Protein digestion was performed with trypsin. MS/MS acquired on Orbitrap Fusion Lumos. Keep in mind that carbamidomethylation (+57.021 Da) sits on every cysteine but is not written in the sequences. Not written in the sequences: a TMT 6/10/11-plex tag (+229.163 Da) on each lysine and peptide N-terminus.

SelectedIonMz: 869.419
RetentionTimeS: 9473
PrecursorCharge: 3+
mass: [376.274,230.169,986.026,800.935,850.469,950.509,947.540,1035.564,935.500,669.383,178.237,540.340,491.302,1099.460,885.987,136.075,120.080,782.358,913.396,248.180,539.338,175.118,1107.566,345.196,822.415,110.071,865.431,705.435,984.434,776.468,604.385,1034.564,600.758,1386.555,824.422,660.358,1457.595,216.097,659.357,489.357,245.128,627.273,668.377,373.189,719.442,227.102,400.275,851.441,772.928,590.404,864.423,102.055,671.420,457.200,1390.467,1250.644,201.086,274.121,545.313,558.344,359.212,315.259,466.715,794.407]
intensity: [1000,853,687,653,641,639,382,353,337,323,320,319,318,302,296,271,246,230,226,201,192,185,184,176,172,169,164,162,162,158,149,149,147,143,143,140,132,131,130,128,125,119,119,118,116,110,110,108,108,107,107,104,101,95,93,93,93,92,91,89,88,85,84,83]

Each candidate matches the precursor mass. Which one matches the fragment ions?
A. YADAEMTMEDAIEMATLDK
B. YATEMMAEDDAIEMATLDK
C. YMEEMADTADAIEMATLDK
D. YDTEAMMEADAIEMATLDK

(C)

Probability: 0.99
Marked peaks: 102.055 Imm-E, 136.075 Imm-Y, 230.169 cleaved tag, 376.274 y1, 491.302 y2, 604.385 y3, 705.435 y4, 776.468 y5, 782.358 b4, 913.396 b5, 984.434 b6, 1099.460 b7, 1457.595 b11